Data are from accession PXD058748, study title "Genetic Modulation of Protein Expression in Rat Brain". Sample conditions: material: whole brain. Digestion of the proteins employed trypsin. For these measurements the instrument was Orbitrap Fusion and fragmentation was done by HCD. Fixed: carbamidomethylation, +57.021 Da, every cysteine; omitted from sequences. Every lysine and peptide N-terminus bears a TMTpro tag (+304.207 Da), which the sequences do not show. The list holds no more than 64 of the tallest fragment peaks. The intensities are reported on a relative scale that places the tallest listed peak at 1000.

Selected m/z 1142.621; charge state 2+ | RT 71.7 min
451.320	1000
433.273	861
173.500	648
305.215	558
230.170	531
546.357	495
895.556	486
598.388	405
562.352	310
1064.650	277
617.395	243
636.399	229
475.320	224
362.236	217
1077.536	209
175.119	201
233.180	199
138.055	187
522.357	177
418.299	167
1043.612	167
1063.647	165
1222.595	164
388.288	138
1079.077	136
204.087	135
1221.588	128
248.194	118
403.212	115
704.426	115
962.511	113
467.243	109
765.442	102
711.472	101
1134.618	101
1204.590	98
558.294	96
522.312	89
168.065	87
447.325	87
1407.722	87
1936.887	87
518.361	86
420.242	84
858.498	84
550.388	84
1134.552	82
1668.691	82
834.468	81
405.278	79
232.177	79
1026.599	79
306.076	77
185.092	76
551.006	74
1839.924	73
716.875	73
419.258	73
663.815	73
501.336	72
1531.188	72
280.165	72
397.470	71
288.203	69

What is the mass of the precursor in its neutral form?
That works out to 2283.227 Da: (m/z − 1.00728) × 2.

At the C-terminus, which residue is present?
K, that is, lysine.

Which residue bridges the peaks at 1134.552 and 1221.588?
The spacing of 87.036 matches serine (S), whose residue mass is 87.032.

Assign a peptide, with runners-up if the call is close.
QLASEEDGSPAPSLFK [confident]

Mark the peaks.
y1	451.320
b1	433.273
whole tag	305.215
b2	546.357
y5	895.556
y2	598.388
b3	617.395
b7	1077.536
y7	1063.647
b9 13C	1222.595
b9	1221.588
b4	704.426
b6	962.511
y3	711.472
a2	518.361
b8	1134.552
a1	405.278